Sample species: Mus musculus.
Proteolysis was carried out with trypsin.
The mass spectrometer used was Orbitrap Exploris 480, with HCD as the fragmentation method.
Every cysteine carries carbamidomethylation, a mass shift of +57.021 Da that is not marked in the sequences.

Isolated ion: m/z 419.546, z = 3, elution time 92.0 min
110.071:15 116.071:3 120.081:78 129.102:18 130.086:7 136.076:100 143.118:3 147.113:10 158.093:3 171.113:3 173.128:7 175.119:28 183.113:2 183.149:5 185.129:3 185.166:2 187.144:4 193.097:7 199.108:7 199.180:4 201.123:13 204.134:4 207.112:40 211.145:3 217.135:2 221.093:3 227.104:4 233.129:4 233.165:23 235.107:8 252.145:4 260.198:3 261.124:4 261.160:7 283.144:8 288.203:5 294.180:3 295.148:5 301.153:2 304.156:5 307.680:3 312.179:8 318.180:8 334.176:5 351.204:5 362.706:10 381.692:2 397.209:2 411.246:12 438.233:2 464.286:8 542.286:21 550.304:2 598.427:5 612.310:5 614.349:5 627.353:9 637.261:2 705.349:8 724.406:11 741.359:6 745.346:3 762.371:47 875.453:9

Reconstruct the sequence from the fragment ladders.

The precursor m/z of 419.546 at charge 3+ translates to a neutral mass of 1255.616 Da.

y series, read from the C-terminus, starting from water plus a proton (19.018):
y1 175.119: +156.101 = R
y2 312.179: +137.060 = H
y3 411.246: +99.067 = V
y4 542.286: +131.040 = M
y5 705.349: +163.063 = Y
y6 762.371: +57.022 = G
y7 875.453: +113.082 = L/I
Last y -> MH+ (whole peptide): 381.17 = an unassigned stretch

These steps get as far as [gap 381.17]LGYMVHR, leaving the gaps open. Any L could be I.

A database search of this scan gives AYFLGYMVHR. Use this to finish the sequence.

381.17 = AYF (calculated 381.169)
Peptide mass: 1255.617 Da (calculated).

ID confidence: 99%
Peak identities: 110.071 immonium H, 120.081 immonium F, 136.076 immonium Y, 143.118 int. LG-28, 158.093 y1-17, 171.113 int. LG, 175.119 y1, 193.097 int. GY-28, 207.112 a2, 221.093 int. GY, 233.165 int. FL-28, 235.107 b2, 261.160 int. FL, 295.148 y2-17, 312.179 y2, 318.180 int. FLG, 334.176 int. LGY, 381.692 y6^2+, 411.246 y3, 438.233 y7^2+, 542.286 y4, 705.349 y5, 745.346 y6-17, 762.371 y6, 875.453 y7